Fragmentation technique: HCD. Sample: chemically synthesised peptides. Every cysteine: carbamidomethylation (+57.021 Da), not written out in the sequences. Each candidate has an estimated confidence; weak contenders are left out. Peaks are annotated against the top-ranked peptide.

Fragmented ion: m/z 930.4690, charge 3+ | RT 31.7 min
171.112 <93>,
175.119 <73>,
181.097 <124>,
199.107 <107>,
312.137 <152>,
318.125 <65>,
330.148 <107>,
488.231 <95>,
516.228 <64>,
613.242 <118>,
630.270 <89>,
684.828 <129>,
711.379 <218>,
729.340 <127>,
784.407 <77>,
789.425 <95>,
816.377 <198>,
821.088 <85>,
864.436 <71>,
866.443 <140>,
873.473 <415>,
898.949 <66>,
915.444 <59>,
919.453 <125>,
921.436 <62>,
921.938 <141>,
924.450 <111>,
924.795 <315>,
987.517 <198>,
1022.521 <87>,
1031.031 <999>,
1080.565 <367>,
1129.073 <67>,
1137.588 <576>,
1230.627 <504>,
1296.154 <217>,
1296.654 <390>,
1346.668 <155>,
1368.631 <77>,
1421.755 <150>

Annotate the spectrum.
175.119 [y(1) +R] | 784.407 [y(7)] | 1421.755 [y(13)] | 711.379 [y(13)²⁺] | 789.425 [y(14)²⁺ +R] | 873.473 [y(16)²⁺ +PA] | 987.517 [y(18)²⁺ +NN] | 1031.031 [y(19)²⁺ +S] | 1080.565 [y(20)²⁺ +V] | 1137.588 [y(21)²⁺ +N] | 1230.627 [y(22)²⁺ +W] | 1296.154 [y(23)²⁺ +M] | 864.436 [y(23)³⁺] | 1346.668 [y(24)²⁺ +T] | 199.107 [b(2) +PT] | 330.148 [b(3) +M] | 516.228 [b(4) +W] | 630.270 [b(5) +N] | 729.340 [b(6) +V] | 816.377 [b(7) +S] | 684.828 [b(12)²⁺] | 1022.521 [y(19)-NH3²⁺] | 1129.073 [y(21)-NH3²⁺] | 181.097 [b(2)-H2O] | 312.137 [b(3)-H2O] | 613.242 [b(5)-NH3] | 171.112 [a(2)] | 488.231 [a(4)] | 924.795 [precursor-NH3³⁺] | 318.125 [internal-MW] | 1296.654 [y(23)²⁺ M+1]

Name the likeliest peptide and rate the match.
1) PTMWNVSNNPARPPTTQISHSQGIR - 0.99